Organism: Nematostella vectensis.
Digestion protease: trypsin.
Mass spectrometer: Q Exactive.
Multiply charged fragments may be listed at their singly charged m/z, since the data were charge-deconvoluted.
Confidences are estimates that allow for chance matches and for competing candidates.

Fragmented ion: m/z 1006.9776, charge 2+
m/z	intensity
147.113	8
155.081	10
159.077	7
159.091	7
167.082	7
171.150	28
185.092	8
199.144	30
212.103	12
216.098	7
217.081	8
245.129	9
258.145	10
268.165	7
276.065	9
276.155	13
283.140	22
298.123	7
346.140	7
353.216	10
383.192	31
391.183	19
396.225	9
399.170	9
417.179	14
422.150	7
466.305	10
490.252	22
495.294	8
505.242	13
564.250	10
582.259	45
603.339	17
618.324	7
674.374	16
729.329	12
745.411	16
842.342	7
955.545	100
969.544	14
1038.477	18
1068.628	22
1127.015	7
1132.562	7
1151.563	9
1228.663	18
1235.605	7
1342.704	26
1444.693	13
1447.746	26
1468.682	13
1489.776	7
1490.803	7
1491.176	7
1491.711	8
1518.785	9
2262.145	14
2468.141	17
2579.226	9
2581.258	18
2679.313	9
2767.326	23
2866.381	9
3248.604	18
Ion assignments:
147.113  y1
258.145  y2-H2O
268.165  PVA internal
276.155  y2
346.140  b3-H2O
391.183  y3
422.150  C(cam)FN internal
955.545  y9
1068.628  y10
1228.663  y11
1342.704  y12
1489.776  y13
Likeliest peptide: FTDC(cam)FNC(cam)LPVAAILDEK
Probability: 99%
Formula: C89H137N21O28S2
Monoisotopic mass: 2011.9383 Da
Share of listed intensity explained: 26%
Backbone bonds with an ion: 8 of 16
Species: Nematostella vectensis
Peptide ends: one end was not made by the enzyme
Order not fixed by the main ion series: F1-C4, P9-L14